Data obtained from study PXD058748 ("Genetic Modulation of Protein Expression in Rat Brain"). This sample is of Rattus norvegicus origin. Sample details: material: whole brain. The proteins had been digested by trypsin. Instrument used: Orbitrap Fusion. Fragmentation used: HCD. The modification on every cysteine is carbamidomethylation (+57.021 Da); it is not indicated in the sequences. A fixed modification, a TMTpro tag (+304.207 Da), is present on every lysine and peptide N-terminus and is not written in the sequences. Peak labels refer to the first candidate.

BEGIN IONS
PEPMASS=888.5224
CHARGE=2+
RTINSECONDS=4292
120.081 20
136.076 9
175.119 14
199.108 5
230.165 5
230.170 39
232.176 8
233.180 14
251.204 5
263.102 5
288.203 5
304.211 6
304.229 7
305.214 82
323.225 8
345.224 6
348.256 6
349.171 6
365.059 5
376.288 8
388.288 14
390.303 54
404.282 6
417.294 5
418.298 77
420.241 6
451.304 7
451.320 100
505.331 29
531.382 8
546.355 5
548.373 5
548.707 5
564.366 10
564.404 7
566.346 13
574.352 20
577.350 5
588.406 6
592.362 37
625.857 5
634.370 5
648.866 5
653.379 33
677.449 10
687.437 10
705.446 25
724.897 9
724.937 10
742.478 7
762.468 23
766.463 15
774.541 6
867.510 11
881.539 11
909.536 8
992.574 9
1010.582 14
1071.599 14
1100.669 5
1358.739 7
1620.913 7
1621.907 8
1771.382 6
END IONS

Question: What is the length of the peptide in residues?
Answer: 11 residues long.

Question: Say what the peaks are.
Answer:
451.320	y1
566.346	y2
653.379	y3
766.463	y4
867.510	y5
1071.599	y7
1358.739	y10
418.298	b1
505.331	b2
592.362	b3
705.446	b4
762.468	b5
909.536	b6
1010.582	b7
574.352	b3-H2O
687.437	b4-H2O
992.574	b7-H2O
390.303	a1
564.366	a3
677.449	a4
881.539	a6
120.081	Imm-F
305.214	cleaved tag

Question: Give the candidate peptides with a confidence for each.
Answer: {"ISSIGFTLSDK": "99%"}

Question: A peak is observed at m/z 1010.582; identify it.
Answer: m/z 1010.582 is due to b7, that is, the first 7 residues (ISSIGFT), charge 1+.

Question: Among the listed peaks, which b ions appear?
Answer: b1, b2, b3, b4, b5, b6 and b7.

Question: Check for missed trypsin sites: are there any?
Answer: No missed cleavages.

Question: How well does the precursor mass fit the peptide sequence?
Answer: The expected m/z is 888.5236, making the error -1.3 ppm.